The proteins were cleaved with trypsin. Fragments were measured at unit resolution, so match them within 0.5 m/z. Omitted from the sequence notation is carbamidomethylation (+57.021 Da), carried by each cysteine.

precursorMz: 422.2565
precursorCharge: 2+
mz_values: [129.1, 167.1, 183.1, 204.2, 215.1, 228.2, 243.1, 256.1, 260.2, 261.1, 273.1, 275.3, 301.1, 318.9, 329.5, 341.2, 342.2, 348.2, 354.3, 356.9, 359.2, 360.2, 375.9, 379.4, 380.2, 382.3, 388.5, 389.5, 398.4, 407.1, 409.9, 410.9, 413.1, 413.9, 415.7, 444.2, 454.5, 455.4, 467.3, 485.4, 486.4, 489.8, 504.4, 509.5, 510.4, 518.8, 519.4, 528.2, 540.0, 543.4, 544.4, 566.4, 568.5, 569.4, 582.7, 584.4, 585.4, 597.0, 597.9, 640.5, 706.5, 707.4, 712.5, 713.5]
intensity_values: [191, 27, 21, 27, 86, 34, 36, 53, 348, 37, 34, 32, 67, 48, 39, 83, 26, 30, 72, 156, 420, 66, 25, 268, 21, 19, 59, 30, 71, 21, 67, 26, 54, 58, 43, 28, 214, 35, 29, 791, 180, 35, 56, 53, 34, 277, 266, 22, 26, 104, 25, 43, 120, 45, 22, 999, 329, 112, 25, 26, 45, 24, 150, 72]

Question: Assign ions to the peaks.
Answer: {"y1-H2O": 129.1, "y2": 204.2, "b2": 260.2, "y3": 275.3, "b3-H2O": 341.2, "y7 2+": 356.9, "b3": 359.2, "b3 isotope": 360.2, "y5": 485.4, "y5 isotope": 486.4, "b5": 569.4, "y6": 584.4, "y6 isotope": 585.4, "b6": 640.5, "y7": 712.5, "y7 isotope": 713.5}

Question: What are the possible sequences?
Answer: MKVPIAGK [very high]